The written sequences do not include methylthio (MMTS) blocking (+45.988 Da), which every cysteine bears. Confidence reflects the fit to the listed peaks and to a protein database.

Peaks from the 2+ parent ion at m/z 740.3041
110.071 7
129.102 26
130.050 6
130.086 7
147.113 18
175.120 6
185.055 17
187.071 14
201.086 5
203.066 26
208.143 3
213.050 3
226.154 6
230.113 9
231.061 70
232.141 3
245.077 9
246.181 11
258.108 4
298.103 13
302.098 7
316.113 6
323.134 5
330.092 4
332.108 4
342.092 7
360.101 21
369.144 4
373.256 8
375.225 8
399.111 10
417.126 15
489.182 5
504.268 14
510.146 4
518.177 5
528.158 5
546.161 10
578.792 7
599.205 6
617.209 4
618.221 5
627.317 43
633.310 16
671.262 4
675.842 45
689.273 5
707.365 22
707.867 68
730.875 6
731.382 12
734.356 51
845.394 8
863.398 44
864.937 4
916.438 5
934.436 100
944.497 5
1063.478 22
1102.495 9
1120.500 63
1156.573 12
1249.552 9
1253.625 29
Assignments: y_1 +K = 147.113, y_2 +V = 246.181, y_3 +E = 375.225, y_4 +E = 504.268, y_5 +E = 633.310, y_6 +T = 734.356, y_7 +E = 863.398, y_8 +A = 934.436, y_9 +E = 1063.478, y_10 +G = 1120.500, y_11 +E = 1249.552, b_2 +DD = 231.061, b_3 +E = 360.101, b_4 +G = 417.126, b_6 +EA = 617.209, y_1-H2O = 129.102, y_1-NH3 = 130.086, y_7-H2O = 845.394, y_10-H2O = 1102.495, b_2-H2O = 213.050, b_3-H2O = 342.092, b_4-H2O = 399.111, b_5-H2O = 528.158, a_2 = 203.066, a_3 = 332.108, int. EG = 187.071, int. EA = 201.086, int. DE = 245.077, int. GEA = 258.108, int. EGE-H2O = 298.103, int. DEG = 302.098, int. EGE = 316.113, int. ETEE = 489.182
Suggested sequence: DDEGEAETEEEVK
Confidence: 99%
Close rivals: none
Precursor error: +2.7 ppm
Bonds covered: 11 of 12
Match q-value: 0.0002
Observed mass: 1478.594 Da

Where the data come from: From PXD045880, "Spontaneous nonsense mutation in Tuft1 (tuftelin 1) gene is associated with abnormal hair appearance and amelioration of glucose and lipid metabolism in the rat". Organism(s): Rattus norvegicus. Sample conditions: strain: BXH6 recombinant inbred; material: liver; genotype: Tuft1 nonsense mutant. The protein sample was treated with trypsin for digestion. Run on Orbitrap Exploris 480, fragmented with HCD.